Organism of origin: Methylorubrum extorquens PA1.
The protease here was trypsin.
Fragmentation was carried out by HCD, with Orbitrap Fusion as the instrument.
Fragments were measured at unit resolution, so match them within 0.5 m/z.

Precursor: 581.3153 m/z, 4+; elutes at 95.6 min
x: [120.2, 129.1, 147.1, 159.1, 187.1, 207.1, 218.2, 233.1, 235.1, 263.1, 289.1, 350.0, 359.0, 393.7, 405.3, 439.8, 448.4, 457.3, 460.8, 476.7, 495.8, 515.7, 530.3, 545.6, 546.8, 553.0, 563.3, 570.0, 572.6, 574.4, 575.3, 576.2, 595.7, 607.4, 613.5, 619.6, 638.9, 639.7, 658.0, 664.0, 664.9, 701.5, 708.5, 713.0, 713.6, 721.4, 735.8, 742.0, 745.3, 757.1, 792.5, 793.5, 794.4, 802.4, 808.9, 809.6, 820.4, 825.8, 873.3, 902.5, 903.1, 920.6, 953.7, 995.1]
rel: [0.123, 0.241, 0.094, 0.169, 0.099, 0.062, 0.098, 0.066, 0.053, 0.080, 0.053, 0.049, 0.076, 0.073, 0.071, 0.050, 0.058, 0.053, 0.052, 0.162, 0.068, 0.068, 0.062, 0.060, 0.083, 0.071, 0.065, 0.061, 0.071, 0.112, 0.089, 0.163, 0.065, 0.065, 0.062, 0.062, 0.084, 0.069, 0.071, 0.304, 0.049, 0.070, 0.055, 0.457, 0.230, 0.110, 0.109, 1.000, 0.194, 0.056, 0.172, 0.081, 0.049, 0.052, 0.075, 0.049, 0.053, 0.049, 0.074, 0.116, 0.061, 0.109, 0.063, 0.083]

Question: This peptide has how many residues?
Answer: It has 21 residues.

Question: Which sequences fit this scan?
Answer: VSFDEQKLVENIKAFADAVAK (very high)

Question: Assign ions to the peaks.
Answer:
* 120.2 = imm(F)
* 129.1 = y1-H2O
* 147.1 = y1
* 159.1 = a2 or y3++
* 187.1 = b2
* 218.2 = y2
* 460.8 = y9++
* 574.4 = y6
* 638.9 = y12++
* 664.0 = y18+++
* 713.0 = y19+++
* 721.4 = y7
* 742.0 = y20+++
* 745.3 = y14++
* 792.5 = y8
* 793.5 = y8 M+1
* 873.3 = y16++
* 902.5 = y9-H2O or b16-NH3++
* 920.6 = y9

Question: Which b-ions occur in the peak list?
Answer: b2.

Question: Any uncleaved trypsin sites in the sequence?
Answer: Uncut after K7 and K13; total 2.

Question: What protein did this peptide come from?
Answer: Large ribosomal subunit protein uL1 (rplA, A9W8M1), residues 178 to 198.